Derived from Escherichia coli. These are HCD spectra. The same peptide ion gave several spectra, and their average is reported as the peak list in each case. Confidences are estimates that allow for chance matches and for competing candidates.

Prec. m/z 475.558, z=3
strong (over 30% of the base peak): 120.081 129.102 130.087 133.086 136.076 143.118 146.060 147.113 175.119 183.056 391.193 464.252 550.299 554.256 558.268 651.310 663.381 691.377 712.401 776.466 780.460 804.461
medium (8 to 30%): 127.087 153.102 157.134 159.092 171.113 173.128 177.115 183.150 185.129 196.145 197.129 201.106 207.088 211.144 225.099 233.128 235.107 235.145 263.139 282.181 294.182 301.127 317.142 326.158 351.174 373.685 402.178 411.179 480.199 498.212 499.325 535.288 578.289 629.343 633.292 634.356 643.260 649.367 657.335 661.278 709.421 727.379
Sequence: SWHSYIPYTDR, secure, 99%
Calculated monoisotopic mass: 1423.6521 Da | Explained intensity: 23% | Bonds covered: 7 of 10 | Source protein: NADH-quinone oxidoreductase subunit C/D (nuoC, P33599) | Protein positions: 260-270 | Organism: Escherichia coli | Order not fixed by the main ion series: S1-H3, T9-D10
Marked peaks: {"175.119": "y1", "391.193": "y3", "554.256": "y4", "651.310": "y5", "326.158": "y5^2", "411.179": "b3", "498.212": "b4", "661.278": "b5", "633.292": "y5-H2O", "480.199": "b4-H2O", "643.260": "b5-H2O", "136.076": "imm. Y", "159.092": "imm. W"}